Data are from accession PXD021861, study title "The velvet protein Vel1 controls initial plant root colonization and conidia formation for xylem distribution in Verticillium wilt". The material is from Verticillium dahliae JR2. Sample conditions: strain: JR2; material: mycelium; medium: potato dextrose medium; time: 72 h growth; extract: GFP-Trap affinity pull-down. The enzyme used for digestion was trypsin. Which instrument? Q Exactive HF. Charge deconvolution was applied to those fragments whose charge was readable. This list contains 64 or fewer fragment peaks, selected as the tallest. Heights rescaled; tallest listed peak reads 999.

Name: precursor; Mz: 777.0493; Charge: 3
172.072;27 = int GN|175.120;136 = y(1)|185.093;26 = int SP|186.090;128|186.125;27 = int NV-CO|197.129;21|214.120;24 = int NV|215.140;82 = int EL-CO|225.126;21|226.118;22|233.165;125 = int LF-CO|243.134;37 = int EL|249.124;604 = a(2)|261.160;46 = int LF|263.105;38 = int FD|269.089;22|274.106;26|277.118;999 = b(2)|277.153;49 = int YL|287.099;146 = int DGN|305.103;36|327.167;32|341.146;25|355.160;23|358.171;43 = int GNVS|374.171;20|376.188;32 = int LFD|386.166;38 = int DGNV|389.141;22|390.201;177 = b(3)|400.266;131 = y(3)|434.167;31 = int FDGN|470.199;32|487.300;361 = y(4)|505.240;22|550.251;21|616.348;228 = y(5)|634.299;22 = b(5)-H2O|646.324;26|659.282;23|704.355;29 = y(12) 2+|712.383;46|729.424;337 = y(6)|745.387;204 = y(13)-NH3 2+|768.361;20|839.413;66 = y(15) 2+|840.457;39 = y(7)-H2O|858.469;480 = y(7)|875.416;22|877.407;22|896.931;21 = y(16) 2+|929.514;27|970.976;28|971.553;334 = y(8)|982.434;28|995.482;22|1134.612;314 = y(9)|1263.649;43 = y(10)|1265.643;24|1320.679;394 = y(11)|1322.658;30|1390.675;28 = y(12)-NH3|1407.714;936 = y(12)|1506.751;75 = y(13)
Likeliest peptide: FELFDGNVSGEYLELESPKR
Probability: 0.99
Modified residues: none | Molecular formula: C105H157N25O35 | Error: -0.6 ppm | Bonds covered: 16 of 19 | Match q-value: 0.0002 | Source protein: Activator of Hsp90 ATPase AHSA1-like N-terminal domain-containing protein (BJF96_g2998, A0A2J8EUH5) | Location: 236-255 | Measured neutral mass: 2328.126 Da | Residues whose order the peaks leave open: F1-E2, G6-N7, P18-K19